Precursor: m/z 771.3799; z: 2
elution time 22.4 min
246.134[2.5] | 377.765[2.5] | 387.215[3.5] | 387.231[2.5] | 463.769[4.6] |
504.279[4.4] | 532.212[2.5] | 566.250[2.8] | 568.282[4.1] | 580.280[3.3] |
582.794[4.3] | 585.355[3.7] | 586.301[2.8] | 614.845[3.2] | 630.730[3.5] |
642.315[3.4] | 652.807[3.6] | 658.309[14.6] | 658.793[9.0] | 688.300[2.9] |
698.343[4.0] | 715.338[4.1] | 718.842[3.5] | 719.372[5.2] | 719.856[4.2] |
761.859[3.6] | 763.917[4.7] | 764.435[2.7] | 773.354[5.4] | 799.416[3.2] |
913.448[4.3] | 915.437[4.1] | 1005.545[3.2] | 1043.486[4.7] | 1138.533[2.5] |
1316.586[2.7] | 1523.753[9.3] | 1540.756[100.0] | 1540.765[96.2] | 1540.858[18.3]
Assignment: LIC(cam)LENTHANSGGR
Estimated probability: 60%
Close rivals: nothing close
Observed mass: 1540.745 Da
Ion assignments:
698.34 → y7
1138.53 → y11-NH3

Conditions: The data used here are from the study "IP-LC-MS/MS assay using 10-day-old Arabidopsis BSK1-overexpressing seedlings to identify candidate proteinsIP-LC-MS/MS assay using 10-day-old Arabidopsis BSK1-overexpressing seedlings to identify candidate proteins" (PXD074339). The specimen is from Arabidopsis thaliana. Sample conditions: material: seedlings; time: 10 days; extract: anti-GFP immunoprecipitation. enzyme=trypsin. Run on timsTOF Pro, fragmented with CID.